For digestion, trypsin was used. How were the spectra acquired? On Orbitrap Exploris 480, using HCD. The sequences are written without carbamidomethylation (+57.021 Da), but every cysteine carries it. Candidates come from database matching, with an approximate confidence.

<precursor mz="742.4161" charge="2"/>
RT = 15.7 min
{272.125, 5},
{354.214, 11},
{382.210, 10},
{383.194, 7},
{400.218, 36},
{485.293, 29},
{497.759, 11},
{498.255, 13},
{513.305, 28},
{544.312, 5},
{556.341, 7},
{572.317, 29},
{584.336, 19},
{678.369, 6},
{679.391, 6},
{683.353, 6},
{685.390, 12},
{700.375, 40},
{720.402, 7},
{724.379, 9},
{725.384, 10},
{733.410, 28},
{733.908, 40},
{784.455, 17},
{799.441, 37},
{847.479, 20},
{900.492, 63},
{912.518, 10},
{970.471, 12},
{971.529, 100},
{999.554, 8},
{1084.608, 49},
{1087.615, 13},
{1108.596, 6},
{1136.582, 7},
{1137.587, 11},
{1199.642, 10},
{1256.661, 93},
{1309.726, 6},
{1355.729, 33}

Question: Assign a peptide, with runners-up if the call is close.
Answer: KVGDIATVQSPGGVR
Certainty: almost certain

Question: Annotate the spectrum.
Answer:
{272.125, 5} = internal VGD,
{354.214, 11} = unassigned,
{382.210, 10} = b4-H2O,
{383.194, 7} = b4-NH3,
{400.218, 36} = b4,
{485.293, 29} = unassigned,
{497.759, 11} = unassigned,
{498.255, 13} = unassigned,
{513.305, 28} = b5,
{544.312, 5} = unassigned,
{556.341, 7} = unassigned,
{572.317, 29} = y6,
{584.336, 19} = b6,
{678.369, 6} = y14++,
{679.391, 6} = unassigned,
{683.353, 6} = y7-NH3,
{685.390, 12} = b7,
{700.375, 40} = y7,
{720.402, 7} = unassigned,
{724.379, 9} = unassigned,
{725.384, 10} = unassigned,
{733.410, 28} = precursor-H2O++,
{733.908, 40} = precursor-NH3++,
{784.455, 17} = b8,
{799.441, 37} = y8,
{847.479, 20} = unassigned,
{900.492, 63} = y9,
{912.518, 10} = b9,
{970.471, 12} = unassigned,
{971.529, 100} = y10,
{999.554, 8} = b10,
{1084.608, 49} = y11,
{1087.615, 13} = unassigned,
{1108.596, 6} = unassigned,
{1136.582, 7} = unassigned,
{1137.587, 11} = unassigned,
{1199.642, 10} = y12,
{1256.661, 93} = y13,
{1309.726, 6} = b14,
{1355.729, 33} = y14

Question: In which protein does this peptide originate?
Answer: Transcription elongation factor GreA (greA, Q1D6X1), residues 137 to 151.

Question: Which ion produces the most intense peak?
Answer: At m/z 971.529: y10, corresponding to the last 10 residues (ATVQSPGGVR), charge 1+.

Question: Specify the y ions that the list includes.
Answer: y6, y7, y8, y9, y10, y11, y12, y13 and y14.

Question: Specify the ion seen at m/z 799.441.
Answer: Identity of m/z 799.441: y8 - the last 8 residues (VQSPGGVR), charge 1+.